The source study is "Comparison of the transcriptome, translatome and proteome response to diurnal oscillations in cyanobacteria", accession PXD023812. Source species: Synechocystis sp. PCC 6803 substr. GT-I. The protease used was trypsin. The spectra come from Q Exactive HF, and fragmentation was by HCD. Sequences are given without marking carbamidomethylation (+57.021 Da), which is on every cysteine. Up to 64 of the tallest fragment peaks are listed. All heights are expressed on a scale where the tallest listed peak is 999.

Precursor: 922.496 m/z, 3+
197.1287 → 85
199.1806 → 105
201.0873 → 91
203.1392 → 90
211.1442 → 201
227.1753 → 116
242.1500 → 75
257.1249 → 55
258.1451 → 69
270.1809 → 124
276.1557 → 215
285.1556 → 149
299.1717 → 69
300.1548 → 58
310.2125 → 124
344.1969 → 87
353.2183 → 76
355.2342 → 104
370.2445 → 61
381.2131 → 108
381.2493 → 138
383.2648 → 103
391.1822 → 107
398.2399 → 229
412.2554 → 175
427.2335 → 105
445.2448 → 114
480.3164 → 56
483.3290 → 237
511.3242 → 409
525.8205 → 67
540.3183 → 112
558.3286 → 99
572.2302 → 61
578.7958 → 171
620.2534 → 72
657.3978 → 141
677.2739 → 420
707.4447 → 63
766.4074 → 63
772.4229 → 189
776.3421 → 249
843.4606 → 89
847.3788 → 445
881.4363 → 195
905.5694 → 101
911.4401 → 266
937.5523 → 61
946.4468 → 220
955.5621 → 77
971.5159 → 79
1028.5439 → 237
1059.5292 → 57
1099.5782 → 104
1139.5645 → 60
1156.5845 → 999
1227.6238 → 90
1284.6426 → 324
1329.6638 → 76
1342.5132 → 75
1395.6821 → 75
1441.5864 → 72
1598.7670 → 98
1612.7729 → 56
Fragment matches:
* 276.1557 = y2+
* 391.1822 = y3+
* 620.2534 = y5+
* 677.2739 = y6+
* 776.3421 = y7+
* 847.3788 = y8+
* 946.4468 = y9+
* 1059.5292 = y10+
* 1156.5845 = y11+
* 578.7958 = y11++
* 1227.6238 = y12+
* 1284.6426 = y13+
* 1598.7670 = y16+
* 227.1753 = b2+
* 355.2342 = b3+
* 412.2554 = b4+
* 511.3242 = b5+
* 707.4447 = b7+
* 955.5621 = b9+
* 258.1451 = y2-H2O+
* 1139.5645 = y11-NH3+
* 1395.6821 = y14-NH3+
* 937.5523 = b9-H2O+
* 199.1806 = a2+
* 483.3290 = a5+
* 197.1287 = internal VP
* 211.1442 = internal PL
* 242.1500 = internal LQ
* 257.1249 = internal AQG
* 270.1809 = internal VAV
* 285.1556 = internal QGV
* 299.1717 = internal LQG
* 310.2125 = internal PLV
* 344.1969 = internal PVF
* 353.2183 = internal GVPV
* 381.2493 = internal APLV
* 383.2648 = internal LVAV
* 398.2399 = internal LQGV
* 445.2448 = internal PVFT
* 480.3164 = internal PLVAV
* 558.3286 = internal PVFTI
* 657.3978 = internal PVFTIV
Best match: ILQGVPVFTIVDAQGAPLVAVGNDN(deam)EK
Certainty: secure, 98%
PTMs: deamidation on N25
Molecular formula: C124H201N31O40
Calculated mass: 2764.4647 Da
Cleavages seen: 18 of 26
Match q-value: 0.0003
Species: Synechocystis sp.
Observed mass: 2764.466 Da
Residues whose order the peaks leave open: P6-V7, F8-T9, I10-V11, D12-Q14, N23-D24, E26-K27